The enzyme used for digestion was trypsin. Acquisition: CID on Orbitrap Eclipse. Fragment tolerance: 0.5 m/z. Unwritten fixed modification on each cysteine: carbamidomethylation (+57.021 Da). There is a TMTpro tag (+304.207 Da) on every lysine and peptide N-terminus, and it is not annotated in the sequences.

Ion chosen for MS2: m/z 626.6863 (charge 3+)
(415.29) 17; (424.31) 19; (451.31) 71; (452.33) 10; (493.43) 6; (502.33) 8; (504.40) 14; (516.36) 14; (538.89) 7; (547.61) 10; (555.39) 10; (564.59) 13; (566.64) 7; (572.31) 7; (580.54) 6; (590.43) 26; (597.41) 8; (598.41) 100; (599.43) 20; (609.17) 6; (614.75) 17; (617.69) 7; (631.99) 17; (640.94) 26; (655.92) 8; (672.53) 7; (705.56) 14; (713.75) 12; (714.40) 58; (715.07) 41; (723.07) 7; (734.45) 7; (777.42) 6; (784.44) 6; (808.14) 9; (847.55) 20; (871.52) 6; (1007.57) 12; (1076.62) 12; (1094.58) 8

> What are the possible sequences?
* SLQTICSWFK (confidence 99%)

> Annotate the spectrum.
598.41 [y2+] | 451.31 [y1+] | 714.40 [b9++] | 640.94 [b8++] | 847.55 [b5+] | 599.43 [y2+ 13C] | 424.31 [b5++] | 415.29 [b5-H2O++] | 631.99 [b8-H2O++] | 504.40 [b6++] | 516.36 [y5++] | 705.56 [b9-H2O++] | 1076.62 [b7-H2O+] | 1007.57 [b6+] | 452.33 [y1+ 13C] | 1094.58 [b7+] | 734.45 [b4+] | 538.89 [b7-H2O++] | 784.44 [y3+] | 871.52 [y4+]

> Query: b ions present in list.
b4, b5, b6, b7, b8 and b9.

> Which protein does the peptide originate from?
Ufm1-specific protease 2 (UFSP2, Q9NUQ7), residues 306 to 315.